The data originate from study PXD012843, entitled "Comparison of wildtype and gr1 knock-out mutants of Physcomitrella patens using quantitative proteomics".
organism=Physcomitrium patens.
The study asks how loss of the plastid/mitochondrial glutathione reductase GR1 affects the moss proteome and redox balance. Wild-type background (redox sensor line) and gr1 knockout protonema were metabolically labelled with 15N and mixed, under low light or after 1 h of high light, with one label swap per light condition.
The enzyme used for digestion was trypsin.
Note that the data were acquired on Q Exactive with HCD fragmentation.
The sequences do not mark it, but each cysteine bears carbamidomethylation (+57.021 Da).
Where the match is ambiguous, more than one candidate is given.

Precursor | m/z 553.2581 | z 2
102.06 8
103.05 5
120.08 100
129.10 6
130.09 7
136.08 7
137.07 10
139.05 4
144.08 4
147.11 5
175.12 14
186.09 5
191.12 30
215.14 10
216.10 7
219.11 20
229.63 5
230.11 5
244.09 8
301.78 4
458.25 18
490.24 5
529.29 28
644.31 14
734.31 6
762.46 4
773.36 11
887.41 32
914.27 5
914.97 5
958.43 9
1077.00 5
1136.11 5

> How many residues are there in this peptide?
Residue count: 9.

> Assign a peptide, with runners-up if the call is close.
FANEDAPWR
Confidence: firm

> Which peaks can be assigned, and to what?
E immonium (102.06), F immonium (120.08), y1 (175.12), int. AN (186.09), a2 (191.12), int. NE-CO (216.10), b2 (219.11), int. NE (244.09), y3 (458.25), y4 (529.29), y5 (644.31), y6 (773.36), y7 (887.41), y8 (958.43)

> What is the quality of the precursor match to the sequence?
The deviation from the calculated m/z of 553.2567 is +2.5 ppm.